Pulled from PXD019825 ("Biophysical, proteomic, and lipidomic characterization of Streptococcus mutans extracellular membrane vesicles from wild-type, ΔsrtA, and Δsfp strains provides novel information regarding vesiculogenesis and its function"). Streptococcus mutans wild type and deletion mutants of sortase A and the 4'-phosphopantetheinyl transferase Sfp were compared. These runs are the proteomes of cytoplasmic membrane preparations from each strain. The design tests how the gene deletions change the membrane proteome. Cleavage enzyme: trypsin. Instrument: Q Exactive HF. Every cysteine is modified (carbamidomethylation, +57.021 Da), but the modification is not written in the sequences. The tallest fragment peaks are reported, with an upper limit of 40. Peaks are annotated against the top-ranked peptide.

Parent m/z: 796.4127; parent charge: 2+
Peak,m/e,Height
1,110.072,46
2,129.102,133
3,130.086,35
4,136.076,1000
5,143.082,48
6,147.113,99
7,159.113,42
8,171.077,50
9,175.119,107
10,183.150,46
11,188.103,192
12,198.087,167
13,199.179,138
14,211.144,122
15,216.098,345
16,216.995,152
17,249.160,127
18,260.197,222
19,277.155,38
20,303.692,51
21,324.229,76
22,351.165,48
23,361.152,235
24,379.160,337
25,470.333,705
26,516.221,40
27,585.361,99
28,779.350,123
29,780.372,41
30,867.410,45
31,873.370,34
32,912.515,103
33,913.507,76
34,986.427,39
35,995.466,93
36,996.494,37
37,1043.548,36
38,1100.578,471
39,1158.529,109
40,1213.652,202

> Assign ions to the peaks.
129.102 y1-H2O
130.086 y1-NH3
136.076 immonium Y
147.113 y1
183.150 int PI-CO
188.103 a2
198.087 b2-H2O
211.144 int PI
216.098 b2
249.160 int YI-CO
260.197 y2
277.155 int YI
324.229 int PIL
351.165 a3
361.152 b3-H2O
379.160 b3
470.333 y4
585.361 y5
912.515 y8
1043.548 y9
1100.578 y10
1213.652 y11

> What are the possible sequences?
1. NTYIGMNNVDPILK [0.99]

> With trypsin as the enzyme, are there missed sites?
The peptide contains none.

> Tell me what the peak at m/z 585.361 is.
m/z 585.361 = y5; the last 5 residues (DPILK), charge 1+.

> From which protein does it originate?
ABC transporter permease (IGS65_007390, A0AAX1K1R0), residues 96 to 109.

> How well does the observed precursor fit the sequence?
Error in ppm: +2.1 (calculated m/z 796.4111).